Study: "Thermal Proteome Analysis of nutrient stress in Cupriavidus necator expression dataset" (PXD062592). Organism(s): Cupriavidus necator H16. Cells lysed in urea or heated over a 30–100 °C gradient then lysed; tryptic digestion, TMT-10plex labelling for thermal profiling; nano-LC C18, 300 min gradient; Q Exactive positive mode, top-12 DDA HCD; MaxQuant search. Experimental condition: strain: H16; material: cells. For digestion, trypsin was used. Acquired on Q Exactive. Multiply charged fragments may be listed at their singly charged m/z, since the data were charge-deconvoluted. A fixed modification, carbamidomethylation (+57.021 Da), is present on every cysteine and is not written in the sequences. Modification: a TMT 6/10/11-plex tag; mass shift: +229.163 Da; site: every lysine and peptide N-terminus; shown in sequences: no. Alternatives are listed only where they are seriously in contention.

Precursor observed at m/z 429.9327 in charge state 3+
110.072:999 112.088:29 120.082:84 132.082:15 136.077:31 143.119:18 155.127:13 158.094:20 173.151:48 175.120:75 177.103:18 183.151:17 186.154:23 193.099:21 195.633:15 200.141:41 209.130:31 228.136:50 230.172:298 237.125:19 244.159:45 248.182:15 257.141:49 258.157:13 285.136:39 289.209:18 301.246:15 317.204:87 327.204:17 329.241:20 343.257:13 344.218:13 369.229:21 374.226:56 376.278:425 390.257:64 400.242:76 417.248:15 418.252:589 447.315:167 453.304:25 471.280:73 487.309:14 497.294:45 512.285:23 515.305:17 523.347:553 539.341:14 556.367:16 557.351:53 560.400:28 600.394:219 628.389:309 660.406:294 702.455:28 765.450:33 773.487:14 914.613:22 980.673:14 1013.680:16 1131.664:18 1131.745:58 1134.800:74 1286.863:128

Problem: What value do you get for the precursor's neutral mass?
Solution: The m/z less the proton mass (1.00728), all multiplied by 3, is 1286.776 Da.

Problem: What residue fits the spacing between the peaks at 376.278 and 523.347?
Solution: That is a gap of 147.069, so it matches phenylalanine (F) (residue mass 147.068).

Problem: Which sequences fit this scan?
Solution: STPIHFK, 99%

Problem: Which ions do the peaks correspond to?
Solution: imm H at 110.072, imm F at 120.082, intact tag at 230.172, int(HF-CO) at 257.141, int(HF) at 285.136, a1+ at 289.209, b1+ at 317.204, b5-H2O++ at 374.226, y1+ at 376.278, a2+ at 390.257, b2-H2O+ at 400.242, b2+ at 418.252, a3+ at 487.309, b3-H2O+ at 497.294, b3+ at 515.305, y2+ at 523.347, a4+ at 600.394, b4+ at 628.389, y3+ at 660.406, b5+ at 765.450, y4+ at 773.487

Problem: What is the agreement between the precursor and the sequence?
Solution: The calculated value is m/z 429.9324, and the resulting error is +0.8 ppm.

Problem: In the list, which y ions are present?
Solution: y1, y2, y3 and y4.

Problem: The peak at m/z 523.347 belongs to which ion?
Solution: At m/z 523.347 the ion is y2+, which denotes the last 2 residues (FK), charge 1+.